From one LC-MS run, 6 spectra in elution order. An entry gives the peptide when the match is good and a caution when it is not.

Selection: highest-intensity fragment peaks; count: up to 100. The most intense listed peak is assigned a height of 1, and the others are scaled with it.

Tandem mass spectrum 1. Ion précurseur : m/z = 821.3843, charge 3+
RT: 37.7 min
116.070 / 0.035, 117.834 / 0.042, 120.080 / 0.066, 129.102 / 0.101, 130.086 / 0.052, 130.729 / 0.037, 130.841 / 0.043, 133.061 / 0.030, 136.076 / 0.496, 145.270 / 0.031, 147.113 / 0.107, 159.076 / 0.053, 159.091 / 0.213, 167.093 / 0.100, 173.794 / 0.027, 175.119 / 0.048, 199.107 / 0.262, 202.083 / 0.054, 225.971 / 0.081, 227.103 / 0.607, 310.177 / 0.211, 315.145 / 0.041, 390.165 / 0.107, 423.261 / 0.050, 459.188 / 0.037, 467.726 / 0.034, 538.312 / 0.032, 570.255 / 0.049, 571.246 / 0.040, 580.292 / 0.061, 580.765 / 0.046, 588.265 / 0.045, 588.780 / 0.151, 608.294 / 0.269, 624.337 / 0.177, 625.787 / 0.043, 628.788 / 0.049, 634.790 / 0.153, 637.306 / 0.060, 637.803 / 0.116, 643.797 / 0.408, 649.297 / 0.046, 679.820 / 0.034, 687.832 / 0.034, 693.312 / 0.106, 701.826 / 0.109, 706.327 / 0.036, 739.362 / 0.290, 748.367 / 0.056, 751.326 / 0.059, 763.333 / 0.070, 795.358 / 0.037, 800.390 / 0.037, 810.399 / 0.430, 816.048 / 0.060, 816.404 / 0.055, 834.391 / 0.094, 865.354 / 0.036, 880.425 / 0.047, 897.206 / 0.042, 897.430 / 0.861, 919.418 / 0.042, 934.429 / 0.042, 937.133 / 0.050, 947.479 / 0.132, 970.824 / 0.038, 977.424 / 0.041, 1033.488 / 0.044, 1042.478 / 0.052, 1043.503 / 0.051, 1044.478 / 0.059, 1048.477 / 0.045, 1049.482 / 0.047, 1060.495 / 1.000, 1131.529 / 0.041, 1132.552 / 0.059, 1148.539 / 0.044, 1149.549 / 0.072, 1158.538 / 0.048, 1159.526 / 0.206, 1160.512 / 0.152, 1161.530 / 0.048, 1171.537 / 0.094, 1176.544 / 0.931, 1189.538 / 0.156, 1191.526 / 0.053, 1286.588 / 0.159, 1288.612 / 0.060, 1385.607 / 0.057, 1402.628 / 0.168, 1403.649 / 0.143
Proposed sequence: GAWVH[+57.0215]PEIDNPEYSADSNIYK
ID confidence: 70%
Annotated peaks: 147.113 is y1, 310.177 is y2, 423.261 is y3, 624.337 is y5, 739.362 is y6, 810.399 is y7, 897.430 is y8, 1060.495 is y9, 1189.538 is y10, 1286.588 is y11, 643.797 is y11^2, 315.145 is b3, 608.294 is b5, 834.391 is b7, 947.479 is b8, 1176.544 is b10, 588.780 is b10^2, 637.306 is b11^2, 1402.628 is b12, 701.826 is b12^2, 129.102 is y1-H2O, 130.086 is y1-NH3, 1042.478 is y9-H2O, 1171.537 is y10-H2O, 634.790 is y11-H2O^2, 919.418 is y16-NH3^2, 1158.538 is b10-H2O, 1159.526 is b10-NH3, 628.788 is b11-NH3^2, 1385.607 is b12-NH3, 693.312 is b12-NH3^2, 159.076 is SA internal, 199.107 is PE-CO internal, 202.083 is SN internal, 227.103 is PE internal, 390.165 is PEY internal, 136.076 is Y immonium, 159.091 is W immonium

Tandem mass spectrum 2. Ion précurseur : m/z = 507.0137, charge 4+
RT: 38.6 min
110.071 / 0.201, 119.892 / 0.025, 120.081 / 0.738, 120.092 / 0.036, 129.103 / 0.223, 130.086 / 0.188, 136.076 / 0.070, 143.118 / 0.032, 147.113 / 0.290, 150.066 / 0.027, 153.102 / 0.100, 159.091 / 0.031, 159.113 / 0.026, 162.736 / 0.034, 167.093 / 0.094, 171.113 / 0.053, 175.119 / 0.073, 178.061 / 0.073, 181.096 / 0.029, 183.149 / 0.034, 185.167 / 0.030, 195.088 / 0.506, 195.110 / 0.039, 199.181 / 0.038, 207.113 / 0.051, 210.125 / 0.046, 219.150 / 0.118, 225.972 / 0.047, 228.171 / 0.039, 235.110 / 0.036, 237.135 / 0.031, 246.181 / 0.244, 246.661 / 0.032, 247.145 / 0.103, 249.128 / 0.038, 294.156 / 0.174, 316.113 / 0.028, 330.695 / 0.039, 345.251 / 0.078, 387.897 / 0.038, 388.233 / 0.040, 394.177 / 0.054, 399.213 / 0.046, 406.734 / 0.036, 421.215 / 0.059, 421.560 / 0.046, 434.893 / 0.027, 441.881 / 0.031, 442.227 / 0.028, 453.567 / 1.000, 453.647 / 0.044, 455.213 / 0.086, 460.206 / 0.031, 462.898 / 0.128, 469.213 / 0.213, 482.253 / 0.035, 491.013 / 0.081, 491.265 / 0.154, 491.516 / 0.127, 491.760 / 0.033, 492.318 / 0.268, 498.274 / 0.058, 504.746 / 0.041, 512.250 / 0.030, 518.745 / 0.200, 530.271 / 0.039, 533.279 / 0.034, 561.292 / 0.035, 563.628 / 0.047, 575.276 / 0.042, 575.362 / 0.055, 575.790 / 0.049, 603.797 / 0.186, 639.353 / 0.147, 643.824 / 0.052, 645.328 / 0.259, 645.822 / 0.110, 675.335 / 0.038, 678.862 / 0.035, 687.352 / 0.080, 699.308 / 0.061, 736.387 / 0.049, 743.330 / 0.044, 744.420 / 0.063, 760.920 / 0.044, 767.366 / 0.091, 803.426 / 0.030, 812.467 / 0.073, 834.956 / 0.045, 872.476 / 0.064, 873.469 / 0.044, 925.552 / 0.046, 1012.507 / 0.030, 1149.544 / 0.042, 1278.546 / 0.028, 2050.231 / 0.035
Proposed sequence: GHVFEETHVIGT[-18.0106]PM[+15.9949]FVVK
ID confidence: 90%
Annotated peaks: 147.113 is y1, 246.181 is y2, 345.251 is y3, 492.318 is y4, 246.661 is y4^2, 639.353 is y5, 195.088 is b2, 294.156 is b3, 699.308 is b6, 469.213 is b8^2, 518.745 is b9^2, 603.797 is b11^2, 462.898 is b13^3, 767.366 is b14^2, 129.103 is y1-H2O, 130.086 is y1-NH3, 228.171 is y2-H2O, 812.467 is y8-CH4SO, 925.552 is y9-CH4SO, 460.206 is b8-H2O^2, 167.093 is a2, 491.013 is precursor-CH4SO^4, 143.118 is IG-CO internal, 153.102 is T[-18.0106]P-CO internal, 171.113 is IG internal, 181.096 is T[-18.0106]P internal, 219.150 is VF-CO internal, 237.135 is HV internal, 247.145 is VF internal, 394.177 is M[+15.9949]FV internal, 110.071 is H immonium, 120.081 is F immonium, 491.265 is precursor-CH4SO^4 M+1, 491.516 is precursor-CH4SO^4 M+2

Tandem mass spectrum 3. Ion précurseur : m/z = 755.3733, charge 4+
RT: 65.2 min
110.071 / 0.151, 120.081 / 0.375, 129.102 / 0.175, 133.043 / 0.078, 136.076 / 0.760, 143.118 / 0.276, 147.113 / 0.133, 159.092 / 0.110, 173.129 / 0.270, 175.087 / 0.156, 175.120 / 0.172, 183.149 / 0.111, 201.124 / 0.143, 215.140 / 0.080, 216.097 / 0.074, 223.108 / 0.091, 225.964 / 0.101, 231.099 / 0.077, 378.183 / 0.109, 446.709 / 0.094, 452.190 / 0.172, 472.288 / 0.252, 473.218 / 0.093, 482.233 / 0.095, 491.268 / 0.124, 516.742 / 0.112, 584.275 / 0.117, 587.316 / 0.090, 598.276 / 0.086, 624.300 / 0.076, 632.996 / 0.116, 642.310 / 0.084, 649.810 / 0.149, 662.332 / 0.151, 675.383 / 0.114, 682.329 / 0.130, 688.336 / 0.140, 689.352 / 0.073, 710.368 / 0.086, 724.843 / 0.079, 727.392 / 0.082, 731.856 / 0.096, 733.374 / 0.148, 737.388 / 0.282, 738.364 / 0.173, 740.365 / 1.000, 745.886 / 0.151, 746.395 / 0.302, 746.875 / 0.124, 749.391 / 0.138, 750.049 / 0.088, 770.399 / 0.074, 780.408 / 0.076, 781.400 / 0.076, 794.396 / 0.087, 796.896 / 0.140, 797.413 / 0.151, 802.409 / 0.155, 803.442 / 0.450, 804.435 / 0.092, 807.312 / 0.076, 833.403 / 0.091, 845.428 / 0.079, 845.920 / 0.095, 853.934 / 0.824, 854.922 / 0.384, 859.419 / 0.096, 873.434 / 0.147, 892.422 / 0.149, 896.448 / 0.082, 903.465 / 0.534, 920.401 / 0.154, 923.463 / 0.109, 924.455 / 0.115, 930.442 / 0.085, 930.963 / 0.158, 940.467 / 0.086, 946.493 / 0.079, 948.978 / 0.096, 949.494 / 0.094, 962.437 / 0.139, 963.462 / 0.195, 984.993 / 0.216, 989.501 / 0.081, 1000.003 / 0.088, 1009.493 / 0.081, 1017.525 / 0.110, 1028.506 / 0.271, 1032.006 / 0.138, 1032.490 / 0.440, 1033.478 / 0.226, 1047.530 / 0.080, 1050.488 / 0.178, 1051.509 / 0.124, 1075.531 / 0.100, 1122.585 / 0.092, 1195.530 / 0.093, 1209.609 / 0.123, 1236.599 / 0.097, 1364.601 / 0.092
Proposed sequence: unassigned

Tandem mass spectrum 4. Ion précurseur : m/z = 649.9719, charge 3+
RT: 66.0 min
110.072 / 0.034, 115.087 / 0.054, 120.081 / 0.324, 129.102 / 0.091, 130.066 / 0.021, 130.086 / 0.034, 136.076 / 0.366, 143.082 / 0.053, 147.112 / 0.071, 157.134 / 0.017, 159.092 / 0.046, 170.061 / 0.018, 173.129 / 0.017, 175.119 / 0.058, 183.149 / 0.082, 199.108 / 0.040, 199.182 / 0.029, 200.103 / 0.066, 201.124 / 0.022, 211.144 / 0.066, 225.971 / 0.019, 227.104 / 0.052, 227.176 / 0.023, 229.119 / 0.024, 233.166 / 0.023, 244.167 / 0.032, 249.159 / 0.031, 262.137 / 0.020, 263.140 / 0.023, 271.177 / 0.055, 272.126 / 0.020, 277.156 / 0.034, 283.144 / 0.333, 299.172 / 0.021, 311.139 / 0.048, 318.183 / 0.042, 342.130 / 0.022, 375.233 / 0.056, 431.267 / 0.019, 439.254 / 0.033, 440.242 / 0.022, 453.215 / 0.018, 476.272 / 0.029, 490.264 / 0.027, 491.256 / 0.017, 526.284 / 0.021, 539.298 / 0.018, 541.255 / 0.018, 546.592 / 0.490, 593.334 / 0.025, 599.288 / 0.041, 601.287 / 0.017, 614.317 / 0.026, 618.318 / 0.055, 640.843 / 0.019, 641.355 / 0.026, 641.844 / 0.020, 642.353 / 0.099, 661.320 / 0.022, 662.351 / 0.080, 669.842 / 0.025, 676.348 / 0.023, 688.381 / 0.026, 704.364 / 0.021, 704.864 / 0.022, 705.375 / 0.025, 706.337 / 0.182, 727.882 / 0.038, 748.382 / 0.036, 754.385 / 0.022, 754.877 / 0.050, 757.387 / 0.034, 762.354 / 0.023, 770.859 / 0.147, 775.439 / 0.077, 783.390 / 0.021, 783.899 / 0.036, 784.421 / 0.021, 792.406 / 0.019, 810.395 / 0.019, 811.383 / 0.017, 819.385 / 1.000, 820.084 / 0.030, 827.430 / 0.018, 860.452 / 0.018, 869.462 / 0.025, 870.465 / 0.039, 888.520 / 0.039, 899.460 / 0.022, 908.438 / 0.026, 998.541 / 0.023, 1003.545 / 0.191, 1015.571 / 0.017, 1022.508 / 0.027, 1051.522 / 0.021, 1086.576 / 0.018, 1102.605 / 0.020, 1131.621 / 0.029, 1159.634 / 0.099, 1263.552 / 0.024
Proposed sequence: FYPEDVSEELVQDVTR and a sodium ion in place of a proton (+21.982 Da), position not fixed by the fragments
ID confidence: 90%
Annotated peaks: 175.119 is y1, 375.233 is y3, 490.264 is y4, 618.318 is y5, 491.256 is y8^2, 599.288 is y10^2, 706.337 is y12^2, 770.859 is y13^2, 819.385 is y14^2, 546.592 is y14^3, 311.139 is b2, 283.144 is a2, 173.129 is VT-CO internal, 199.108 is PE-CO internal, 201.124 is VT internal, 227.104 is PE internal, 342.130 is PED internal, 120.081 is F immonium, 136.076 is Y immonium

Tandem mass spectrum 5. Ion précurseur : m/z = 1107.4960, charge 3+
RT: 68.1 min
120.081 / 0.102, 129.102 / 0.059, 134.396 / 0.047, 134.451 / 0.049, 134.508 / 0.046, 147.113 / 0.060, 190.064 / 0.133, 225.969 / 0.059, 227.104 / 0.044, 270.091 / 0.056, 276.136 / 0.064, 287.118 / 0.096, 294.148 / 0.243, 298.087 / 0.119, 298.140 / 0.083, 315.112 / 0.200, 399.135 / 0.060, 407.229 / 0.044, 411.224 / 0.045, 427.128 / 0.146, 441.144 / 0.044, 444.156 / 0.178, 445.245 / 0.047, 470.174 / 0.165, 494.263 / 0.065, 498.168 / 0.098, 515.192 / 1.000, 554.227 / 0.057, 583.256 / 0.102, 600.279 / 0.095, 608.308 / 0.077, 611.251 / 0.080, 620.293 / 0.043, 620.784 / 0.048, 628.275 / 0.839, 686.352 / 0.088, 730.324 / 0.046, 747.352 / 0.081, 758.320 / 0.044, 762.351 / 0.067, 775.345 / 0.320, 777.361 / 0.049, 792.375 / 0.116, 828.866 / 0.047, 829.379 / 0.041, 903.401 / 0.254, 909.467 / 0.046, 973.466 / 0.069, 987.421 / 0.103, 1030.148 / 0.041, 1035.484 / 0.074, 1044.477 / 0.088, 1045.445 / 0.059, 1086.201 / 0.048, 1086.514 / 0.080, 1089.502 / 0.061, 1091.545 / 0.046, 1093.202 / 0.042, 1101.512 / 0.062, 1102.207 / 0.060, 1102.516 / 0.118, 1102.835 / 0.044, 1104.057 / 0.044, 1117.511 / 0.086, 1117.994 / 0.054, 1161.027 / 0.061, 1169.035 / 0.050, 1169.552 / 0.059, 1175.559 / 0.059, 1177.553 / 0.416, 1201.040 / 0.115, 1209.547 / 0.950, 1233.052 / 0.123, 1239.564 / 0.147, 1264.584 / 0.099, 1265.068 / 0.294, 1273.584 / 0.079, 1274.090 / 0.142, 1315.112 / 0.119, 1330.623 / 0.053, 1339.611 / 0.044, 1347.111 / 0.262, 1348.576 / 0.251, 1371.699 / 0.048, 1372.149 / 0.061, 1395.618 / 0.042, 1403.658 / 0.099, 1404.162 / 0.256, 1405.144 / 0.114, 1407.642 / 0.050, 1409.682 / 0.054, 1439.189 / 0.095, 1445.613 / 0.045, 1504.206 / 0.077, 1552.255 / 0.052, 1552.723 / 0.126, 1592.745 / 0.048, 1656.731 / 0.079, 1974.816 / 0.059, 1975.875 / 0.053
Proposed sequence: [+57.0215]-C[+57.0215]PEALFQPSFLGMESC[+57.0215]GIHETTYNSIM[+15.9949]K
ID confidence: 65%
Annotated peaks: 147.113 is y1, 294.148 is y2, 407.229 is y3, 494.263 is y4, 608.308 is y5, 973.466 is y8, 1102.516 is y9, 1239.564 is y10, 620.293 is y10^2, 1409.682 is y12, 1656.731 is y14, 828.866 is y14^2, 987.421 is y17^2, 1117.511 is y19^2, 1161.027 is y20^2, 1209.547 is y21^2, 1273.584 is y22^2, 1347.111 is y23^2, 1403.658 is y24^2, 1439.189 is y25^2, 315.112 is b2, 444.156 is b3, 515.192 is b4, 628.275 is b5, 775.345 is b6, 903.401 is b7, 129.102 is y1-H2O, 276.136 is y2-H2O, 909.467 is y8-CH4SO, 1592.745 is y14-CH4SO, 1201.040 is y21-NH3^2, 1264.584 is y22-H2O^2, 1265.068 is y22-NH3^2, 1315.112 is y23-CH4SO^2, 1330.623 is b11-NH3, 1348.576 is b23-NH3^2, 190.064 is a1, 287.118 is a2, 600.279 is a5, 747.352 is a6, 1101.512 is precursor-H2O^3, 227.104 is PE internal, 298.140 is PEA internal, 411.224 is PEAL internal, 445.245 is PSFL internal, 686.352 is PEALFQ internal, 120.081 is F immonium, 1274.090 is y22^2 M+1, 1404.162 is y24^2 M+1

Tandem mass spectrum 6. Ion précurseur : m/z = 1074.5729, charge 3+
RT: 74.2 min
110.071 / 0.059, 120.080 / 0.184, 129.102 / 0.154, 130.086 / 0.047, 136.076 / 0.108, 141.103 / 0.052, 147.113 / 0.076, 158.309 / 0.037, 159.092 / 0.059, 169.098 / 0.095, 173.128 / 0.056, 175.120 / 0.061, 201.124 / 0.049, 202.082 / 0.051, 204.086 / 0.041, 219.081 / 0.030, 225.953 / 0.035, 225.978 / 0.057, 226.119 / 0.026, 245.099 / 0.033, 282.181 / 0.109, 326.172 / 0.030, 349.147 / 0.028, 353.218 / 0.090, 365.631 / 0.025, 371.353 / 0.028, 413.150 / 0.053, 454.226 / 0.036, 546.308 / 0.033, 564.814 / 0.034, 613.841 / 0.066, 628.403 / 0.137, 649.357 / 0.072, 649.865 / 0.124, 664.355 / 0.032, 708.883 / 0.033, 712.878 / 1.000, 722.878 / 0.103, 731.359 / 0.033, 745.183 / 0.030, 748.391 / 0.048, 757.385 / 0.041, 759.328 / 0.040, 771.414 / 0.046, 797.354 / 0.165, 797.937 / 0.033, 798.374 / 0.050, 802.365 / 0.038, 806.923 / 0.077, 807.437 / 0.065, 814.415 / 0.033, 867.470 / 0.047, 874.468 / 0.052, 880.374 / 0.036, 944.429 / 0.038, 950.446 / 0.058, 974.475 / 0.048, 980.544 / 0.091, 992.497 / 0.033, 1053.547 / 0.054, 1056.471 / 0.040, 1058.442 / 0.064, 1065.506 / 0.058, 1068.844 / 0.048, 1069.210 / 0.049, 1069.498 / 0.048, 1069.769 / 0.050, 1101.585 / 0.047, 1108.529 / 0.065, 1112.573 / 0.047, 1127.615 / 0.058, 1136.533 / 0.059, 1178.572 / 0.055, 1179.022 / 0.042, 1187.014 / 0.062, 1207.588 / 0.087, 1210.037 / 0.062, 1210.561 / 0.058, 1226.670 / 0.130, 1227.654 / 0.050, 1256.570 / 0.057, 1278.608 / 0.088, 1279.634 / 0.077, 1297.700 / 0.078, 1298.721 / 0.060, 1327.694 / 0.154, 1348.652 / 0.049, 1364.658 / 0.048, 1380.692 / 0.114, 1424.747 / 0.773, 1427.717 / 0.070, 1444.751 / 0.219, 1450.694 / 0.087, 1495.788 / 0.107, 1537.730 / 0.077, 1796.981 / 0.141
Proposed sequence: KLIGDPNLEFVAM[+15.9949]PALAPPEVQMDPTLVAK picked at isotope +1
ID confidence: 90%
Annotated peaks: 147.113 is y1, 628.403 is y6, 874.468 is y8, 1101.585 is y10, 1327.694 is y12, 664.355 is y12^2, 1424.747 is y13, 712.878 is y13^2, 1495.788 is y14, 748.391 is y14^2, 980.544 is b9, 1127.615 is b10, 1226.670 is b11, 613.841 is b11^2, 1297.700 is b12, 649.357 is b12^2, 1444.751 is b13, 722.878 is b13^2, 771.414 is b14^2, 806.923 is b15^2, 1796.981 is b17, 129.102 is y1-H2O, 130.086 is y1-NH3, 201.124 is y2-NH3, 1112.573 is y21-NH3^2, 1427.717 is b13-NH3, 141.103 is PA-CO internal, 169.098 is PA internal, 219.081 is AM[+15.9949] internal, 282.181 is PAL internal, 326.172 is PEV internal, 353.218 is PALA internal, 454.226 is PNLE internal, 120.080 is F immonium, 649.865 is b12^2 M+1

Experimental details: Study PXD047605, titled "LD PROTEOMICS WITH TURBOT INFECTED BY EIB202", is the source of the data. Sampled organism(s): Scophthalmus maximus. Sample conditions: material: liver lipid droplets; time: 48 hours post-injection; treatment: PBS injection (control). Enzyme used for proteolysis: trypsin. Fragmentation: HCD; instrument: Q Exactive HF.